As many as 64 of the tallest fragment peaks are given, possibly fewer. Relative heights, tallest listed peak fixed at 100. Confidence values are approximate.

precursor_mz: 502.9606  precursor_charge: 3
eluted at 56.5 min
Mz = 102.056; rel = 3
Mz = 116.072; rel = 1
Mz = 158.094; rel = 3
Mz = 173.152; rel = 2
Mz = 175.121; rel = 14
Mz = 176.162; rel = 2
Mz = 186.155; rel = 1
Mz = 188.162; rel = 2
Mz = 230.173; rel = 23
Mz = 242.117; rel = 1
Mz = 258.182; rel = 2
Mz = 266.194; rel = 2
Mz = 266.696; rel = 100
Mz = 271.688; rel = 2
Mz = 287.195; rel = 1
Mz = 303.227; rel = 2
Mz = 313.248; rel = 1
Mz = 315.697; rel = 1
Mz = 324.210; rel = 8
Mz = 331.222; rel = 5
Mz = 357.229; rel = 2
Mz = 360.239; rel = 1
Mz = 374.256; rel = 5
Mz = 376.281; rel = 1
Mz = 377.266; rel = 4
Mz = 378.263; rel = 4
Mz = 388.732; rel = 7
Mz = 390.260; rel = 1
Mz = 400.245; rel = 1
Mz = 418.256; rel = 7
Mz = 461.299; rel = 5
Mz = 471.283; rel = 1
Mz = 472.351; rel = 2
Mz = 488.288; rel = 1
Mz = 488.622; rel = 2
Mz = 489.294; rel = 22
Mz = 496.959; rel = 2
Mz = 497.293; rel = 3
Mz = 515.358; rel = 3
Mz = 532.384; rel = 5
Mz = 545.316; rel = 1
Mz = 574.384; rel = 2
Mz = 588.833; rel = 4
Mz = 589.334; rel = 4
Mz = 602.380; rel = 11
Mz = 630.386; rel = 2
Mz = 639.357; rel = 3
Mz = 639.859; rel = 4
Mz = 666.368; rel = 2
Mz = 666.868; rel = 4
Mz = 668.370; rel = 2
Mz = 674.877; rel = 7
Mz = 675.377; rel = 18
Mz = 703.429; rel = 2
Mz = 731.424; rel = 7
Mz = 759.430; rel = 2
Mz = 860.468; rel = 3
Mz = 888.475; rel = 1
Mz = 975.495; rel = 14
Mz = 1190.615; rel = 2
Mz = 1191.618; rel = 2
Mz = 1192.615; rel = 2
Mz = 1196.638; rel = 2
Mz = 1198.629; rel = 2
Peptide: [+229.1629]-TSALEEDK[+229.1629]R
Confidence: high
Runners-up: none close
Elemental formula: C58[13C]8H113N15[15N]2O22
Theoretical neutral mass: 1505.8455 Da
Precursor mass error: +9.6 ppm
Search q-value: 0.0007
Protein match: Multifunctional fusion protein (secD, B8FQU8)
Organism: Desulfitobacterium hafniense
Order not fixed by the main ion series: none
Interpreted peaks:
Mz = 102.056; rel = 3; annotation = immonium E
Mz = 116.072; rel = 1; annotation = ?
Mz = 158.094; rel = 3; annotation = y1-NH3
Mz = 173.152; rel = 2; annotation = ?
Mz = 175.121; rel = 14; annotation = y1
Mz = 176.162; rel = 2; annotation = ?
Mz = 186.155; rel = 1; annotation = ?
Mz = 188.162; rel = 2; annotation = ?
Mz = 230.173; rel = 23; annotation = intact tag
Mz = 242.117; rel = 1; annotation = ?
Mz = 258.182; rel = 2; annotation = y2-NH3 2+
Mz = 266.194; rel = 2; annotation = ?
Mz = 266.696; rel = 100; annotation = y2 2+
Mz = 271.688; rel = 2; annotation = ?
Mz = 287.195; rel = 1; annotation = ?
Mz = 303.227; rel = 2; annotation = a1
Mz = 313.248; rel = 1; annotation = ?
Mz = 315.697; rel = 1; annotation = y3-NH3 2+
Mz = 324.210; rel = 8; annotation = y3 2+
Mz = 331.222; rel = 5; annotation = b1
Mz = 357.229; rel = 2; annotation = ?
Mz = 360.239; rel = 1; annotation = ?
Mz = 374.256; rel = 5; annotation = ?
Mz = 376.281; rel = 1; annotation = ?
Mz = 377.266; rel = 4; annotation = ?
Mz = 378.263; rel = 4; annotation = ?
Mz = 388.732; rel = 7; annotation = y4 2+
Mz = 390.260; rel = 1; annotation = a2
Mz = 400.245; rel = 1; annotation = b2-H2O
Mz = 418.256; rel = 7; annotation = b2
Mz = 461.299; rel = 5; annotation = a3
Mz = 471.283; rel = 1; annotation = b3-H2O
Mz = 472.351; rel = 2; annotation = ?
Mz = 488.288; rel = 1; annotation = ?
Mz = 488.622; rel = 2; annotation = ?
Mz = 489.294; rel = 22; annotation = b3
Mz = 496.959; rel = 2; annotation = p-H2O 3+
Mz = 497.293; rel = 3; annotation = ?
Mz = 515.358; rel = 3; annotation = y2-NH3
Mz = 532.384; rel = 5; annotation = y2
Mz = 545.316; rel = 1; annotation = y7 2+
Mz = 574.384; rel = 2; annotation = a4
Mz = 588.833; rel = 4; annotation = y8 2+
Mz = 589.334; rel = 4; annotation = y8 2+ iso1
Mz = 602.380; rel = 11; annotation = b4
Mz = 630.386; rel = 2; annotation = y3-NH3
Mz = 639.357; rel = 3; annotation = ?
Mz = 639.859; rel = 4; annotation = ?
Mz = 666.368; rel = 2; annotation = ?
Mz = 666.868; rel = 4; annotation = ?
Mz = 668.370; rel = 2; annotation = ?
Mz = 674.877; rel = 7; annotation = ?
Mz = 675.377; rel = 18; annotation = ?
Mz = 703.429; rel = 2; annotation = a5
Mz = 731.424; rel = 7; annotation = b5
Mz = 759.430; rel = 2; annotation = y4-NH3
Mz = 860.468; rel = 3; annotation = b6
Mz = 888.475; rel = 1; annotation = y5-NH3
Mz = 975.495; rel = 14; annotation = b7
Mz = 1190.615; rel = 2; annotation = ?
Mz = 1191.618; rel = 2; annotation = ?
Mz = 1192.615; rel = 2; annotation = ?
Mz = 1196.638; rel = 2; annotation = ?
Mz = 1198.629; rel = 2; annotation = ?

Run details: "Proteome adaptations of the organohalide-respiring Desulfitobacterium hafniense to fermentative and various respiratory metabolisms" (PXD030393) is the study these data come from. Sample organism: Desulfitobacterium hafniense DCB-2. Sample details: strain: DCB-2; material: cells; extract: OFF-Gel peptide fraction; fraction: 03. Proteins were subjected to digestion with trypsin. Tandem mass spectra were obtained on Orbitrap Fusion Lumos by means of HCD fragmentation.